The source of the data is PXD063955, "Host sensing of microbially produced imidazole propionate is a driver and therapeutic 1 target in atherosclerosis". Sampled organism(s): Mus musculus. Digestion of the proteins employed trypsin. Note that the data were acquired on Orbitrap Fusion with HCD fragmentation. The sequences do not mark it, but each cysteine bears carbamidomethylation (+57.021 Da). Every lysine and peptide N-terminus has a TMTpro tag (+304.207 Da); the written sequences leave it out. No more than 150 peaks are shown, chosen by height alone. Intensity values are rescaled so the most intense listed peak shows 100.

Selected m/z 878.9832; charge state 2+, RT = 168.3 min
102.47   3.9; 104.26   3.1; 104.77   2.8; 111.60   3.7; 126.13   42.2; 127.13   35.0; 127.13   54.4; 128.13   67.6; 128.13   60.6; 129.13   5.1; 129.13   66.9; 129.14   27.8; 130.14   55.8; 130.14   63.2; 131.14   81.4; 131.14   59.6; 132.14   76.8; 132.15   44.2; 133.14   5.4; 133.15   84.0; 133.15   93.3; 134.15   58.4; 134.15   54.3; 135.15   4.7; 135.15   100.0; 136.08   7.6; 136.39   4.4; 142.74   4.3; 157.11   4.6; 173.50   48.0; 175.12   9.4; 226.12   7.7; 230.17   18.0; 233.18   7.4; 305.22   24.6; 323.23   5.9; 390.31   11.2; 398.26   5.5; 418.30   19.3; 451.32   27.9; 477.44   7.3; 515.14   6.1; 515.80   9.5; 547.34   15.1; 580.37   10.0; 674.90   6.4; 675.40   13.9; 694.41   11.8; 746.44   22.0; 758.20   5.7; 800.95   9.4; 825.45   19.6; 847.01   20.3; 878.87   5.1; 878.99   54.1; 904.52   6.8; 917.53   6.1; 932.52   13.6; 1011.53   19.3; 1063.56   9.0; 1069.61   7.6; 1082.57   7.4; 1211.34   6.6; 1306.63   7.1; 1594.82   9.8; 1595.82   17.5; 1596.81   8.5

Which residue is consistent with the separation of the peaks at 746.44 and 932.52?
The gap amounts to 186.08; the matching residue is tryptophan (W) at residue mass 186.08.

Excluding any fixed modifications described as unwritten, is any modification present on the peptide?
Nope.

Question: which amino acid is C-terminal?
Lysine (K).

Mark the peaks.
y(1) +K (451.32); y(2) +E (580.37); y(3) +N (694.41); y(4) +M (825.45); y(5) +W (1011.53); y(6) +A (1082.57); b(1) +L (418.30); b(2) +E (547.34); b(3) +Q (675.40); b(4) +A (746.44); b(5) +W (932.52); b(6) +M (1063.56); a(1) (390.31); a(5) (904.52); parent(2+) (878.99); intact tag (305.22); reporter ion (126.13); reporter ion (127.13); reporter ion (127.13); reporter ion (128.13); reporter ion (128.13); reporter ion (129.13); reporter ion (129.13); reporter ion (129.14); reporter ion (130.14); reporter ion (130.14); reporter ion (131.14); reporter ion (131.14); reporter ion (132.14); reporter ion (132.15); reporter ion (133.14); reporter ion (133.15); reporter ion (133.15); reporter ion (134.15); reporter ion (134.15); reporter ion (135.15); reporter ion (135.15)

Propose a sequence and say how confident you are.
LEQAWMNEK
P(correct): 99%

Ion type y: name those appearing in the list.
y1, y2, y3, y4, y5 and y6.

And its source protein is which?
DNA replication complex GINS protein SLD5 (Gins4, Q99LZ3), residues 30 to 38.

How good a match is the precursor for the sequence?
Calc. m/z 878.9810, error +2.5 ppm.

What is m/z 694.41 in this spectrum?
mz=694.41; ion=y(3); description=the last 3 residues (NEK), charge 1+